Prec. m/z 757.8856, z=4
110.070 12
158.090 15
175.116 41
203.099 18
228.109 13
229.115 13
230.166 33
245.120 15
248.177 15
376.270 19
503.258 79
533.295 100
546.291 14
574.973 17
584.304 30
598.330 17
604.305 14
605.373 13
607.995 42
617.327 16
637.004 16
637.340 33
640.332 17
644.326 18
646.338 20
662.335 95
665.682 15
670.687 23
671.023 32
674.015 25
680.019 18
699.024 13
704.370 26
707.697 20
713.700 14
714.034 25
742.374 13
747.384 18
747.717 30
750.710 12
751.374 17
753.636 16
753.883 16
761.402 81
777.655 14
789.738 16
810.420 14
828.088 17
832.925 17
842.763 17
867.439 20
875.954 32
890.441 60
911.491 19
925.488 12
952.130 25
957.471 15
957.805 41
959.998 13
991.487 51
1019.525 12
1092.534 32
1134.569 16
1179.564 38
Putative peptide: [TMT6plex]-TGDTFRWK[TMT6plex]GENVSTTEVEGTLSR (near certain, 99%)
Modifications: a TMT 6/10/11-plex tag on the N-terminus and a TMT 6/10/11-plex tag on K8
Theoretical neutral mass: 3027.5667 Da
Explained intensity: 64%
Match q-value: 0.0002
Source protein: Long-chain fatty acid transport protein 4 (Slc27a4, Q91VE0)
Taxon: Mus musculus
Annotated peaks:
110.070 12 unassigned
158.090 15 y1-NH3+
175.116 41 y1+
203.099 18 internal TT
228.109 13 unassigned
229.115 13 internal EV
230.166 33 tag ion
245.120 15 y2-NH3+
248.177 15 unassigned
376.270 19 unassigned
503.258 79 b3+
533.295 100 y5+
546.291 14 b10+++
574.973 17 unassigned
584.304 30 b11+++
598.330 17 unassigned
604.305 14 b4+
605.373 13 unassigned
607.995 42 unassigned
617.327 16 b12+++
637.004 16 unassigned
637.340 33 unassigned
640.332 17 unassigned
644.326 18 y6-H2O+
646.338 20 b13+++
662.335 95 y6+
665.682 15 unassigned
670.687 23 unassigned
671.023 32 unassigned
674.015 25 unassigned
680.019 18 b14+++
699.024 13 unassigned
704.370 26 unassigned
707.697 20 unassigned
713.700 14 b15+++
714.034 25 b15+++ isotope
742.374 13 unassigned
747.384 18 unassigned
747.717 30 unassigned
750.710 12 unassigned
751.374 17 b5+
753.636 16 precursor-NH3++++
753.883 16 precursor-NH3++++ isotope
761.402 81 y7+
777.655 14 unassigned
789.738 16 b17+++
810.420 14 b10-NH3++
828.088 17 unassigned
832.925 17 unassigned
842.763 17 y20+++
867.439 20 b11-NH3++
875.954 32 b11++
890.441 60 y8+
911.491 19 unassigned
925.488 12 b12++
952.130 25 unassigned
957.471 15 unassigned
957.805 41 unassigned
959.998 13 b13-H2O++
991.487 51 y9+
1019.525 12 b14++
1092.534 32 y10+
1134.569 16 b16++
1179.564 38 y11+

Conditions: The sample is from Mus musculus. Recorded for this sample: run type: fraction series; material: striatum; mixed conditions: vehicle + L-dopa and sitagliptin + L-dopa; fraction: fraction 03. Peptides were produced with trypsin as the protease. Acquired on Orbitrap Exploris 240 with HCD.